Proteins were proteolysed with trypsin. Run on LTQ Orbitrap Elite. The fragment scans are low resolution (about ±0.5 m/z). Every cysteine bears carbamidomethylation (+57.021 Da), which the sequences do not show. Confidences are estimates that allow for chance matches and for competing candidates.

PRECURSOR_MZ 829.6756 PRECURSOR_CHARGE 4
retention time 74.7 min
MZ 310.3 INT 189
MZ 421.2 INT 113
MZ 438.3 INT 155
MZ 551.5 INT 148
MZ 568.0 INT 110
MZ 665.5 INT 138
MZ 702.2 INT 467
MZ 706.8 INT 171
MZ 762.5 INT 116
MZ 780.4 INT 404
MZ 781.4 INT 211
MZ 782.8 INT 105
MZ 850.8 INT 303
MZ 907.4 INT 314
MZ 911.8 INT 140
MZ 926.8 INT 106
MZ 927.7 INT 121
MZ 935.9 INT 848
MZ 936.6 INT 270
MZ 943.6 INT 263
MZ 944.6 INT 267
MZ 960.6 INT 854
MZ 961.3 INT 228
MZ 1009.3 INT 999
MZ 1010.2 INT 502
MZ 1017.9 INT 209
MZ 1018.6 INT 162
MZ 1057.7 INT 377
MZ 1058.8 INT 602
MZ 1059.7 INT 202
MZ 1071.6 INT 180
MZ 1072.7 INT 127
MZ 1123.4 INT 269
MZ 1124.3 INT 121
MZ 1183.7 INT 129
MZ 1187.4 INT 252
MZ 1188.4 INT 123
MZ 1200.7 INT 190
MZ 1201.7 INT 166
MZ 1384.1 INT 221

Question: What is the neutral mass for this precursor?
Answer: Subtract 1.00728 from the m/z and multiply the result by 4: 3314.673 Da.

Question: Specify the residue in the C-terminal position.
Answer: Lysine [K].

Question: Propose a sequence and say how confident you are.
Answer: IGPIGLEPHQFNVPAELGFVEQYDNLQYK
ID confidence: 0.99
Competing matches: none in contention

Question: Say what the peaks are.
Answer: {"b19^2+": 1009.3, "y24^3+": 960.6, "b18^2+": 935.9, "b20^2+": 1058.8, "b13^2+": 702.2, "y6": 780.4, "b17^2+": 907.4, "b16^2+": 850.8, "b21^2+": 1123.4, "y7": 943.6, "b22^2+": 1187.4, "y6 13C": 781.4, "y9": 1200.7, "y2": 310.3, "y8": 1071.6, "y3 or b5": 438.3, "b6 or y4": 551.5, "y5": 665.5, "y9-NH3": 1183.7, "y8 13C": 1072.7, "y6-H2O": 762.5, "b18-H2O^2+": 926.8}

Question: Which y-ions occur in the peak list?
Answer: y2, y5, y6, y7, y8, y9 and y24.

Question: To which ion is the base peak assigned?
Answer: The annotation at m/z 1009.3 is b19^2+, which stands for the first 19 residues (IGPIGLEPHQFNVPAELGF), charge 2+.

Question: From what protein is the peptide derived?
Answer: Uncharacterized protein (Tb11.47.0024, Q387C7), residues 658 to 686.